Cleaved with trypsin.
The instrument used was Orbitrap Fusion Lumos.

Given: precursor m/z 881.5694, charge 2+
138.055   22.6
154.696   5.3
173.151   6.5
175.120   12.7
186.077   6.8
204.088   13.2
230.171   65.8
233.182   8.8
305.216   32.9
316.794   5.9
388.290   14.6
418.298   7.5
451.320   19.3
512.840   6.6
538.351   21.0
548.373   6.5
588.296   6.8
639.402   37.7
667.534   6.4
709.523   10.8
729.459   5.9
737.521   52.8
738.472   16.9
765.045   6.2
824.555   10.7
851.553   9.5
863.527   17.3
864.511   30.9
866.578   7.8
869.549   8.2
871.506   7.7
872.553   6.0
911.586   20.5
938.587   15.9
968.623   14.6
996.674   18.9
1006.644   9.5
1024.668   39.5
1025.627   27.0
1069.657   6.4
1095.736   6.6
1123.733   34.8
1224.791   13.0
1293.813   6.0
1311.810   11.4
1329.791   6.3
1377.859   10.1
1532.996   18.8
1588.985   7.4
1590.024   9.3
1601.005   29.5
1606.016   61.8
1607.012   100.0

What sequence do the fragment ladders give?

The precursor is at m/z 881.5694, its charge is 2+, and its neutral mass is 1761.124 Da.

y series | from C-terminus | start H2O + H+ (19.018):
y1 451.320: +432.302 = K(+304.21)
y2 538.351: +87.031 = S
y3 639.402: +101.051 = T
y4 738.472: +99.070 = V
y5 851.553: +113.081 = L/I
y6 938.587: +87.034 = S
y7 1025.627: +87.040 = S
From the last y ion to the intact peptide (MH+): 736.50 = K(+304.21) with the terminal +304.21

b ions read from the N-terminal end; the starting point is a proton (1.007):
b1 737.521: +736.514 = K(+304.21) with the terminal +304.21
b2 824.555: +87.034 = S
b3 911.586: +87.031 = S
b4 1024.668: +113.082 = L/I
b5 1123.733: +99.065 = V
b6 1224.791: +101.058 = T
b7 1311.810: +87.019 = S
The last b ion falls 432.31 short of MH+ minus water, which corresponds to K(+304.21)

The peptide matched here is [+304.2071]-K[+304.2071]SSLVTSK[+304.2071]; its mass is calculated as 1761.118 Da. Telling L from I takes more than these masses.

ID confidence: near certain, 99%
Identified fragments: 737.52 (b1) | 1024.67 (b4) | 639.40 (y3) | 1123.73 (b5) | 305.22 (intact tag) | 1025.63 (y7) | 538.35 (y2) | 911.59 (b3) | 451.32 (y1) | 996.67 (a4) | 738.47 (y4) | 938.59 (y6) | 1224.79 (b6) | 1311.81 (b7) | 709.52 (a1) | 824.56 (b2) | 1006.64 (b4-18) | 851.55 (y5) | 1095.74 (a5) | 512.84 (b4^2) | 872.55 (p-18^2) | 1293.81 (b7-18)